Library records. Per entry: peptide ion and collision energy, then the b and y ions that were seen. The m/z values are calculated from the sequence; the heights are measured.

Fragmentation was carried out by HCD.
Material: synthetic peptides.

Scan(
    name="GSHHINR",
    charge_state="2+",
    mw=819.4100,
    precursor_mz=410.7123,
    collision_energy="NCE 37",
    x=np.array([145.061,175.119,270.156,282.120,289.162,338.686,402.246,419.179,532.263,539.305,676.364]),
    h=np.array([20,430,260,150,220,140,509,60,20,999,50]),
    label=["b2","y1","y4²⁺","b3","y2","y5²⁺","y3","b4","b5","y4","y5"]
)

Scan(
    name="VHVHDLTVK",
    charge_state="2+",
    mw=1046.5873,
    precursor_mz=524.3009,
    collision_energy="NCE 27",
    x=np.array([147.113,237.135,246.181,336.203,347.229,401.714,406.237,451.248,460.313,473.262,474.767,575.340,701.373,712.399,802.421,811.467,901.489,948.526]),
    h=np.array([220,879,80,360,50,50,30,20,150,40,989,90,50,549,70,999,60,20]),
    label=["y1","b2","y2","b3","y3","b7²⁺","y7²⁺","b8²⁺","y4","b4","y8²⁺","y5","b6","y6","b7","y7","b8","y8"]
)

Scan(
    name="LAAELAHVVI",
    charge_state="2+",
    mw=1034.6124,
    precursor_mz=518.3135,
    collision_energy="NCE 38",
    x=np.array([132.102,185.128,231.170,256.166,353.698,385.208,403.232,467.298,498.292,538.335,569.329,651.419,706.388,780.461,805.457,851.499,904.525,922.536]),
    h=np.array([140,999,80,140,120,110,10,140,20,50,30,30,100,20,50,50,10,30]),
    label=["y1","b2","y2","b3","b7²⁺","b4","b8²⁺","y4","b5","y5","b6","y6","b7","y7","b8","y8","b9","y9"]
)

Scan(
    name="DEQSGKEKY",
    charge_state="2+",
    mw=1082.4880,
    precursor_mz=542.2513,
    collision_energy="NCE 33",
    x=np.array([182.081,245.077,310.176,373.135,420.217,460.167,624.335,711.367,774.326,839.426,902.421]),
    h=np.array([949,969,420,350,180,160,559,999,200,290,210]),
    label=["y1","b2","y2","b3","y7²⁺","b4","y5","y6","b7","y7","b8"]
)